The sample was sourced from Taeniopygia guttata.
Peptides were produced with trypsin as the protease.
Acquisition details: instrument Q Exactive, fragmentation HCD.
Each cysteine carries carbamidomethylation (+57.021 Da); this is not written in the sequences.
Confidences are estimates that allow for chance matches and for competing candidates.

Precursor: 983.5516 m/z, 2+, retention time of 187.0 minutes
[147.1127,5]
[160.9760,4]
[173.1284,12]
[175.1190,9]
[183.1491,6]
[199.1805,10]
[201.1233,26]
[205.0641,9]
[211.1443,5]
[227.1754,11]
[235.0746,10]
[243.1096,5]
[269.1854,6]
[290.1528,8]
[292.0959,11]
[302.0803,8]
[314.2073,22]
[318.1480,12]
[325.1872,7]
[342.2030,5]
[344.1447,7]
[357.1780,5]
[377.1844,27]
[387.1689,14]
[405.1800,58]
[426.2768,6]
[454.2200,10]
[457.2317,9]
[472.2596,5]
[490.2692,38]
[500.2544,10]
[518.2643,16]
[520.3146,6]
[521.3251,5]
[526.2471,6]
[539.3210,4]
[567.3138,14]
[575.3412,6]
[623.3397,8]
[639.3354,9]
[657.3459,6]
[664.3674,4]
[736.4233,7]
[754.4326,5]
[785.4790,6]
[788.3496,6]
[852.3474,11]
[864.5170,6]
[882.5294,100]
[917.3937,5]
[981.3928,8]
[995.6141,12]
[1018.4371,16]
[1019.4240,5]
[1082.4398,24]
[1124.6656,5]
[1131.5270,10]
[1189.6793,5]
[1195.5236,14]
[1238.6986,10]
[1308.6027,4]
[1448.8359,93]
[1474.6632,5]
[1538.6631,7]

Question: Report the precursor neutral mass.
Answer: The calculation (m/z − 1.00728) × 2 returns 1965.089 Da.

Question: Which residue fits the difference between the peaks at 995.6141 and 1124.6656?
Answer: The match is glutamate (E): gap 129.0515, residue mass 129.0426.

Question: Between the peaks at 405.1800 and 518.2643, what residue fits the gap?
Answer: Gap 113.0843: leucine or isoleucine (L/I), residue mass 113.0841.

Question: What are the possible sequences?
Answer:
* ISM[Oxidation]GIPLNELPPLSVELK - 0.99

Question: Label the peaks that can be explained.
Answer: {"882.5294": "y8", "1448.8359": "y13", "405.1800": "b4", "490.2692": "a5", "377.1844": "a4", "201.1233": "b2", "518.2643": "b5", "567.3138": "internal-PLNEL", "387.1689": "b4-H2O", "995.6141": "y9", "173.1284": "a2", "318.1480": "internal-M[Oxidation]GI", "292.0959": "internal-SM[Oxidation]G", "1238.6986": "y11", "500.2544": "b5-H2O", "235.0746": "internal-SM[Oxidation]", "205.0641": "internal-M[Oxidation]G", "623.3397": "internal-PPLSVE", "325.1872": "internal-PLN", "183.1491": "internal-IP-CO", "785.4790": "y7", "864.5170": "y8-H2O", "575.3412": "y5", "342.2030": "internal-VEL", "147.1127": "y1", "211.1443": "internal-IP", "357.1780": "internal-LNE", "1124.6656": "y10", "664.3674": "internal-PLNELP"}
Another precursor seems to contribute: SLLLDDLLTESEDM[Oxidation]AQR/2 at m/z 982.97, with y1 175.1190, b3 314.2073, b6 657.3459, y7 852.3474, y8 981.3928, y9 1082.4398, y10 1195.5236, y11 1308.6027, y13 1538.6631